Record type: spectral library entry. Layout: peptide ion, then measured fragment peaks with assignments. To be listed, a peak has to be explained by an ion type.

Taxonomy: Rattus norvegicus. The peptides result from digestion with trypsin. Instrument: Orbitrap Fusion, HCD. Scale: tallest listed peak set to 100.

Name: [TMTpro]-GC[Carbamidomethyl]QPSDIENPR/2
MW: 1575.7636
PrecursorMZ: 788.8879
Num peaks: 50
157.108 2 y1-H2O
158.092 4 y1-NH3
175.119 14 y1
243.134 2 int IE
244.093 1 int EN
254.161 2 y2-H2O
255.145 37 y2-NH3
272.171 40 y2
282.108 4 int PSD-H2O
289.096 3 int C[Carbamidomethyl]Q
300.119 12 int PSD
305.214 7 intact tag
334.241 2 a1
357.177 2 int IEN
362.236 13 b1
368.204 1 y3-H2O
369.188 23 y3-NH3
386.214 39 y3
413.203 4 int PSDI
494.271 9 a2
515.257 7 y4
522.266 18 b2
542.245 6 int PSDIE
610.329 1 y5-H2O
611.313 1 y5-NH3
622.329 12 a3
628.341 100 y5
650.324 41 b3
656.288 6 int PSDIEN
725.357 1 y6-H2O
726.341 2 y6-NH3
743.367 5 y6
779.883 2 precursor-H2O++
780.378 5 precursor-NH3++
806.416 1 a5
830.399 3 y7
834.409 3 b5
909.440 1 y8-H2O
910.427 3 y8-NH3
927.452 31 y8
932.410 2 b6-NH3
949.435 31 b6
1037.500 2 y9-H2O
1038.484 4 y9-NH3
1055.511 4 y9
1062.519 5 b7
1163.564 2 a8
1191.561 7 b8
1215.539 5 y10
1305.604 5 b9
Posterior probability: 0.99